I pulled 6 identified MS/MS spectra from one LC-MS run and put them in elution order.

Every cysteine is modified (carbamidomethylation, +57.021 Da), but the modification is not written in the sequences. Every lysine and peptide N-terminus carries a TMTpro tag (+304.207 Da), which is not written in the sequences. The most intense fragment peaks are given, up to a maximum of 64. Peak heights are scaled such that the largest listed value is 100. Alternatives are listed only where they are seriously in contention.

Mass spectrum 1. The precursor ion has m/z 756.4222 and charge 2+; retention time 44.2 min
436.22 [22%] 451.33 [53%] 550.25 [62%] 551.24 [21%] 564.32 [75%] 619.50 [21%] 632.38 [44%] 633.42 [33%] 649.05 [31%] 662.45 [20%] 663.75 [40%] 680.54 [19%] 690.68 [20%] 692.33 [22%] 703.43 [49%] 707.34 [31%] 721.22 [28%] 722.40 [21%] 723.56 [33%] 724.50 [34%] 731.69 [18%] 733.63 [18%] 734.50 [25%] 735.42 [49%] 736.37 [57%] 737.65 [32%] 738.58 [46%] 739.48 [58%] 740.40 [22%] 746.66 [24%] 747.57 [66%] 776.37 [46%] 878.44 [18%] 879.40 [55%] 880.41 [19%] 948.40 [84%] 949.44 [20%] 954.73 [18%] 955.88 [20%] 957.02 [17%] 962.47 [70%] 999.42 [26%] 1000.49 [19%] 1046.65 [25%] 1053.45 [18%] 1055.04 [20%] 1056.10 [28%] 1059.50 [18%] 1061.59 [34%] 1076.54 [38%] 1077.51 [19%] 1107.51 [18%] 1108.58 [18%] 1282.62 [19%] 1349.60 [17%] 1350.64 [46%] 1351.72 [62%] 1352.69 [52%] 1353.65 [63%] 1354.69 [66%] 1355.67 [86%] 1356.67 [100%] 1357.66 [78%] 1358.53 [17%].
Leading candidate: MNPEGDIK (prob. 95%)
Labelled peaks:
b1+: 436.22
y1+: 451.33
b2+: 550.25
b2+ M+1: 551.24
y2+: 564.32
y3-NH3+: 662.45
y4+: 736.37
prec-H2O++: 747.57
b4+: 776.37
b6+: 948.40
b6+ M+1: 949.44
y6+: 962.47
y7-NH3+: 1059.50
b7+: 1061.59
y7+: 1076.54
y7+ M+1: 1077.51

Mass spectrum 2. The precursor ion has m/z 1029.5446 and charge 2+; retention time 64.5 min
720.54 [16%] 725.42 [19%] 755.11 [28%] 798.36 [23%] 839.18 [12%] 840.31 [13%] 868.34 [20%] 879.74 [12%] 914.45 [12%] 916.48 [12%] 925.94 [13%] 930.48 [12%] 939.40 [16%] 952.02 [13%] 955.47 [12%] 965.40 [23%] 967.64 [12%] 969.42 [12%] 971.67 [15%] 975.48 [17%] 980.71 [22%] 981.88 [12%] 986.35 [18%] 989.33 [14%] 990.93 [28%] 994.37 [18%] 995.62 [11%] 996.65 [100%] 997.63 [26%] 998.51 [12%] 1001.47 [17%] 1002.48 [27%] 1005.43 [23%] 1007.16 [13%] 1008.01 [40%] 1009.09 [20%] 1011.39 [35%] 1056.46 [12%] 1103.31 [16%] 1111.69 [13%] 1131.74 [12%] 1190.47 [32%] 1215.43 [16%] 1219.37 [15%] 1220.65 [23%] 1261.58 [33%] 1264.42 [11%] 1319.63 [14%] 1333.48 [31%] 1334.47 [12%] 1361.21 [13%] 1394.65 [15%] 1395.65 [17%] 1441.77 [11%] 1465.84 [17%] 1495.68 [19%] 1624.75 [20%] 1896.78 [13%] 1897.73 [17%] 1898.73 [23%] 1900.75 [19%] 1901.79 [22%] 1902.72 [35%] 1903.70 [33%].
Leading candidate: EETGFSTYNPQVIIR (prob. 99%)
Labelled peaks:
y6+: 725.42
a5+: 840.31
b5+: 868.34
b6+: 955.47
y8+: 1002.48
b7+: 1056.46
y10+: 1190.47
b8+: 1219.37
y11-H2O+: 1319.63
b9+: 1333.48
b9+ M+1: 1334.47
y12+: 1394.65
y13+: 1495.68
y14+: 1624.75

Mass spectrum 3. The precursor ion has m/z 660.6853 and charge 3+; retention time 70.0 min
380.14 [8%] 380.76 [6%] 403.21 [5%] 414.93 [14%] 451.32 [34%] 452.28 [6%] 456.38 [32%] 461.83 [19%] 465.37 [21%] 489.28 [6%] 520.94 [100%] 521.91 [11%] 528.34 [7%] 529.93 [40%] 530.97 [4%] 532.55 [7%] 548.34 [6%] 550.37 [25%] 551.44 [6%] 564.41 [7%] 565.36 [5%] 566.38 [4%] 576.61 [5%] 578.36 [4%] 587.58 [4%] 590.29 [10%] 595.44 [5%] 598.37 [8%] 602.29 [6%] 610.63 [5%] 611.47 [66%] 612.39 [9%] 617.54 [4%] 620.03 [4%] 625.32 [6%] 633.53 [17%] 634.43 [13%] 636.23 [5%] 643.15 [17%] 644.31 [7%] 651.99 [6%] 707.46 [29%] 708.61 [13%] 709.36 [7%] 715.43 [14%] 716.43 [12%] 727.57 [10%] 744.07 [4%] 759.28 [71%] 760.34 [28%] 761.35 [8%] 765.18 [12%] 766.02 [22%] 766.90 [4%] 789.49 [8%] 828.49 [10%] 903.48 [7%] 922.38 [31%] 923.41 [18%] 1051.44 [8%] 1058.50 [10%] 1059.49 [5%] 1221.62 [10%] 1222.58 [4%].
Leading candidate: APLEITEYPCVEVR (prob. 90%)
Labelled peaks:
y6++: 380.14
y3+: 403.21
b5++: 414.93
y7++: 461.83
b6++: 465.37
b7-H2O++: 520.94
b7++: 529.93
b8++: 611.47
y10++: 633.53
b4+: 715.43
y6+: 759.28
y6+ M+1: 760.34
b11++: 789.49
b5+: 828.49
b13++: 903.48
y7+: 922.38
y7+ M+1: 923.41
y8+: 1051.44
b7+: 1058.50
b7+ M+1: 1059.49
b8+: 1221.62
b8+ M+1: 1222.58

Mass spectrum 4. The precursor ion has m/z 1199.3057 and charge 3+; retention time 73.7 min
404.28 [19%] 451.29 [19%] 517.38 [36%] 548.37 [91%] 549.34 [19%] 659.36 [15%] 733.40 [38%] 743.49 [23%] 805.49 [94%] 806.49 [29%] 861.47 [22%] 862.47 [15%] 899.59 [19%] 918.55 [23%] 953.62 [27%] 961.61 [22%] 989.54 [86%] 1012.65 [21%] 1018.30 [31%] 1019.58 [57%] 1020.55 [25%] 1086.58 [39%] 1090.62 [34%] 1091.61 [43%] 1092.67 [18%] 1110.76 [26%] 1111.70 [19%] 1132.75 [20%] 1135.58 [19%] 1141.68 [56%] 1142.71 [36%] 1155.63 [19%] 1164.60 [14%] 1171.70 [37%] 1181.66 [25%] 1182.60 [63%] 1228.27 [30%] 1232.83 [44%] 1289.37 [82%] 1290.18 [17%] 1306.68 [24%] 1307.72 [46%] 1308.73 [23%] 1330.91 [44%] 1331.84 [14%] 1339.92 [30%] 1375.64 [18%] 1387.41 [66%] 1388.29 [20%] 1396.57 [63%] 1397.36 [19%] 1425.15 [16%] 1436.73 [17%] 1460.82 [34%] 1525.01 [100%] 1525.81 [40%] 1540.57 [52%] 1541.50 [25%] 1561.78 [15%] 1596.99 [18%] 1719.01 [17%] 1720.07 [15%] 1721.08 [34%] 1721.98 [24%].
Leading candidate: VIPSVVIEPASNHEEEGENEITIGAEPK (prob. 99%)
Labelled peaks:
b1+: 404.28
y1+: 451.29
b2+: 517.38
y2+: 548.37
y2+ M+1: 549.34
y3-H2O+: 659.36
y5+: 805.49
y5+ M+1: 806.49
b6+: 899.59
y6+: 918.55
b15++: 953.62
b7+: 1012.65
b16++: 1018.30
y7+: 1019.58
y7+ M+1: 1020.55
y8+: 1132.75
b8+: 1141.68
b8+ M+1: 1142.71
y20++: 1228.27
b20++: 1232.83
b21++: 1289.37
b22-H2O++: 1330.91
b22++: 1339.92
y10+: 1375.64
b23-H2O++: 1387.41
b23++: 1396.57
b24++: 1425.15
b26++: 1525.01
y26++: 1540.57
y12+: 1561.78
y27++: 1596.99

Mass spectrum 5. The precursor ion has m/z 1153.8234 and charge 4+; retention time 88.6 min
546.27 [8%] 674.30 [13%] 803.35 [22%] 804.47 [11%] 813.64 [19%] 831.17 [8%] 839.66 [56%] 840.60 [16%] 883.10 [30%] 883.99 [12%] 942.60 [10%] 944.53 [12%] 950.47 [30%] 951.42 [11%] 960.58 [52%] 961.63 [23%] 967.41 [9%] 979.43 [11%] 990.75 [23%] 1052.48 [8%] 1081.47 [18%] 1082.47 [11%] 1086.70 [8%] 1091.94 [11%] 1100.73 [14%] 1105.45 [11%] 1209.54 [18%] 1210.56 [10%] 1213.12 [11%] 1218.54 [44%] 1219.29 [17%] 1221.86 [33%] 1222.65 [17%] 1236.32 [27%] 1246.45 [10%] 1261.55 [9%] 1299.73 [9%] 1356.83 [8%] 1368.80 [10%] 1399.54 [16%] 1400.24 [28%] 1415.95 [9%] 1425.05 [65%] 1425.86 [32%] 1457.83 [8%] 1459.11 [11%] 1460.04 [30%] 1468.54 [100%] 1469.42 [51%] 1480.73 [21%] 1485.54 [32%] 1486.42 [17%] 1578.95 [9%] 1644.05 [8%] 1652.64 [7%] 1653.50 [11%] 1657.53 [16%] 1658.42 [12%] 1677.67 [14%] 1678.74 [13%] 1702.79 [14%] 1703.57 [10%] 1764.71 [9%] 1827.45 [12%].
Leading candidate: ILAETQPELGTWGDGKGEDELSPEEIQMFEQENQR (prob. 90%)
Labelled peaks:
y4+: 546.27
y5+: 674.30
y6+: 803.35
y6+ M+1: 804.47
y13++: 839.66
y14++: 883.10
b6-H2O+: 942.60
y7+: 950.47
y7+ M+1: 951.42
b6+: 960.58
b6+ M+1: 961.63
y23+++: 990.75
y17-H2O++ or y24+++: 1052.48
y8+: 1081.47
y8+ M+1: 1082.47
y26+++: 1105.45
y9+: 1209.54
y9+ M+1: 1210.56
y29+++: 1218.54
b18++: 1246.45
b9+: 1299.73
b10+: 1356.83
b21-H2O++: 1415.95
b21++: 1425.05
b11+: 1457.83
b22++: 1468.54
y23++: 1485.54
b12+: 1644.05
y26++: 1657.53
y13+: 1677.67
y13+ M+1: 1678.74
b26++: 1702.79
y14+: 1764.71

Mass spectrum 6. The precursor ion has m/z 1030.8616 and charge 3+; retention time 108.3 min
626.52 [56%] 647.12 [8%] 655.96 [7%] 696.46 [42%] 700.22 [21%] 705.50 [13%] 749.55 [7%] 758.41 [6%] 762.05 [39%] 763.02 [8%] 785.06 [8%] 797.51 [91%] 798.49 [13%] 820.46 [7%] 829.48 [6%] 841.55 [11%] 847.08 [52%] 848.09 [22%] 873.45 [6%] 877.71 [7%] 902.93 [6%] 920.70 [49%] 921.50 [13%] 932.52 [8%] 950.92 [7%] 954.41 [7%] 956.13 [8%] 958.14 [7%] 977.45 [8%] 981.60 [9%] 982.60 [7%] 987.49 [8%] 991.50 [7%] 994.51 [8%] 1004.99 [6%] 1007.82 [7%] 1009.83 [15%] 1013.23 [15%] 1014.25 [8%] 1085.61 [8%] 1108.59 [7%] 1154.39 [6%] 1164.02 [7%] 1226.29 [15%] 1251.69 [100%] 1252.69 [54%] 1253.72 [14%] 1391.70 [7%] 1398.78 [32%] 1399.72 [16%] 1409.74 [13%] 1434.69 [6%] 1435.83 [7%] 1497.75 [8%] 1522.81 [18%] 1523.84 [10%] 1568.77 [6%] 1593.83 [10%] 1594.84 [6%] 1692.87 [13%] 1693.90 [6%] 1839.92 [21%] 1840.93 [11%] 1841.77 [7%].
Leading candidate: SVLEDMEDSVLAVM(+15.99)PPDIAAEAQALR (prob. 90%)
Labelled peaks:
y12++: 626.52
y13++: 700.22
a4+ or b10++: 705.50
y14++: 749.55
y7+: 758.41
b11++: 762.05
y15++: 785.06
b12++: 797.51
a5+: 820.46
y8+: 829.48
y16++: 841.55
b13++: 847.08
b14++: 920.70
b7+: 1108.59
y12+: 1251.69
y12+ M+1: 1252.69
b10-H2O+: 1391.70
y13+: 1398.78
y13+ M+1: 1399.72
b10+: 1409.74
y14+: 1497.75
b11+: 1522.81
b11+ M+1: 1523.84
y15+: 1568.77
b12+: 1593.83
b12+ M+1: 1594.84
b13+: 1692.87
b13+ M+1: 1693.90
b14+: 1839.92
b14+ M+1: 1840.93

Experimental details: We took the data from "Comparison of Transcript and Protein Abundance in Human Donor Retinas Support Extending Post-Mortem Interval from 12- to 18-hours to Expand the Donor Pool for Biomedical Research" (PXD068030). The analysed material came from Homo sapiens. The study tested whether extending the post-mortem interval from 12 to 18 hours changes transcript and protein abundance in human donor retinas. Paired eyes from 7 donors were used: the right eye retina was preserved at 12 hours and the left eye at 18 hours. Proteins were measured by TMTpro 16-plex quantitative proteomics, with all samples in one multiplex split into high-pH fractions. Conditions of this sample: material: retina (macular punch inferior to fovea); mixed in multiplex: post-mortem interval 12 h and 18 h, 7 donors; fraction: high pH fraction 22% acetonitrile. Digest: trypsin. Recorded with CID fragmentation (instrument: Orbitrap Eclipse). Fragment m/z values are accurate only to about 0.5.